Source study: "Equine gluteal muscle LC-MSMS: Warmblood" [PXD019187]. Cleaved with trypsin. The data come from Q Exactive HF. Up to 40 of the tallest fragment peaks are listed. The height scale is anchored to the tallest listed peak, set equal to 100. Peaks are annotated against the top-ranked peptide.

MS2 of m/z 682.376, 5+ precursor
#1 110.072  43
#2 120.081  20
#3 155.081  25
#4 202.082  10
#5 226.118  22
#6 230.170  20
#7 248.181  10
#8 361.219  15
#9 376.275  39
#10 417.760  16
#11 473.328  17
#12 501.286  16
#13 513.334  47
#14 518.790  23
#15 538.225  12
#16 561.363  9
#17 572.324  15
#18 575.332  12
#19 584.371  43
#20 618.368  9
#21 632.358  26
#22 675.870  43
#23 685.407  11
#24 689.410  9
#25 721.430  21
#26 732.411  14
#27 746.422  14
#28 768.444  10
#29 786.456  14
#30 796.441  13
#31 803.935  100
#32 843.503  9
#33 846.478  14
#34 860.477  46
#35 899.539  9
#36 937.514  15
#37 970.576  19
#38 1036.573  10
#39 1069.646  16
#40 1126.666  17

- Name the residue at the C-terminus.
  K, lysine.

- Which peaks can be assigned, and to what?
  - b14 2+, 803.94
- y2, 513.33
- b15 2+, 860.48
- y10 2+, 675.87
- H immonium, 110.07
- y3, 584.37
- y1, 376.28
- int(PG), 155.08
- y7 2+, 518.79
- int(PGA), 226.12
- y4, 721.43
- whole tag, 230.17
- b8, 970.58
- b10, 1126.67
- y5 2+, 417.76
- b3, 501.29
- b9, 1069.65
- y4 2+, 361.22
- b17 2+, 937.51
- b4, 572.32
- b13 2+, 746.42
- b6, 786.46
- y11 2+, 732.41
- y13 2+, 796.44
- y8 2+, 575.33
- b5, 685.41
- y7, 1036.57
- int(SN), 202.08
- b6-H2O, 768.44
- b7, 899.54

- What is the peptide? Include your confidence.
  (tmt)-VGDALTLAVGHLDDLPGALSNLSDLHAHK(tmt) 0.99

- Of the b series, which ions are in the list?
  b3, b4, b5, b6, b7, b8, b9, b10, b13, b14, b15 and b17.

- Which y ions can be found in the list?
  y1, y2, y3, y4, y5, y7, y8, y10, y11 and y13.

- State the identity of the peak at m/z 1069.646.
  mz=1069.646; ion=b9; description=the first 9 residues (VGDALTLAV), charge 1+